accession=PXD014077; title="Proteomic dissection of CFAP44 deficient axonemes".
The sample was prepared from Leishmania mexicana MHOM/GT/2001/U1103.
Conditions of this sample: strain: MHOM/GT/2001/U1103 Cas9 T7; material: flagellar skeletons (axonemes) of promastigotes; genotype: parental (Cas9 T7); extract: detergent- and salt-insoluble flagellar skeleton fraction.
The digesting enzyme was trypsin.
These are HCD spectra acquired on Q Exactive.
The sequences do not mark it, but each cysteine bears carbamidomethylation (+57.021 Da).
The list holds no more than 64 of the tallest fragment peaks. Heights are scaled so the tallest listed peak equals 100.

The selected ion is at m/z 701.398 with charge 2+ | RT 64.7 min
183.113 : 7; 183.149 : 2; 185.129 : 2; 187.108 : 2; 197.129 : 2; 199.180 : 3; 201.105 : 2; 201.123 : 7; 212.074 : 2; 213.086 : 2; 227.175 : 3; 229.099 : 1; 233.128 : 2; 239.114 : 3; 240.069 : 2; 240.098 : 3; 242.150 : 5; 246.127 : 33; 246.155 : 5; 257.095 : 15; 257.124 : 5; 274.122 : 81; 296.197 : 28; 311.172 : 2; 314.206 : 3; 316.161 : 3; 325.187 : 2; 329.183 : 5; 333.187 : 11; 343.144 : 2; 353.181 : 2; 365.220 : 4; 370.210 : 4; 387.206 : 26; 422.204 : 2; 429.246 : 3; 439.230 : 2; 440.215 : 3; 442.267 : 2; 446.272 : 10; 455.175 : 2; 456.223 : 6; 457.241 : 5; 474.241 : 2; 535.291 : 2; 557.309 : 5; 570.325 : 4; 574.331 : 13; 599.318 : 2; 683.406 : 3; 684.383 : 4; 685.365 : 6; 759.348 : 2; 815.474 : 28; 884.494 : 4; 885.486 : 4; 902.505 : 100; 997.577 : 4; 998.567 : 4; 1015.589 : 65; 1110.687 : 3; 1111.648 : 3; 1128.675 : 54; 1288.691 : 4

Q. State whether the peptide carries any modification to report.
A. No reportable modification.

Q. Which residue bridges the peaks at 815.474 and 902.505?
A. The residue mass of serine (S) is 87.032, which matches the gap of 87.031.

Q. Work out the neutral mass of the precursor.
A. Neutral mass = 2 × (m/z − 1.00728) = 1400.781 Da.

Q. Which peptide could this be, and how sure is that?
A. LCLLSLQQLSAR
Confidence: 0.99

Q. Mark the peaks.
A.
ion	m/z
y2	246.155
y3	333.187
y4	446.272
y5	574.331
y7	815.474
y8	902.505
y9	1015.589
y10	1128.675
b2	274.122
b3	387.206
y3-NH3	316.161
y4-NH3	429.246
y5-NH3	557.309
y6-H2O	684.383
y6-NH3	685.365
y8-H2O	884.494
y8-NH3	885.486
y9-H2O	997.577
y9-NH3	998.567
y10-NH3	1111.648
a2	246.127
internal-LS-H2O	183.113
internal-LL-CO	199.180
internal-LS	201.123
internal-LL	227.175
internal-LQ	242.150
internal-QQ	257.124
internal-LLS-H2O	296.197
internal-SLQ-H2O	311.172
internal-LLS	314.206
internal-SLQ	329.183
internal-LQQ	370.210
internal-LSLQ	442.267
internal-SLQQ	457.241
internal-CLLS	474.241

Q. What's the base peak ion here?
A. m/z 902.505 represents y8, namely the last 8 residues (SLQQLSAR), charge 1+.

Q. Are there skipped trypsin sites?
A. No.

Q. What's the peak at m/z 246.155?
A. For m/z 246.155, the assignment is y2: the last 2 residues (AR), charge 1+.

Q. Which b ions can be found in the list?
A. b2 and b3.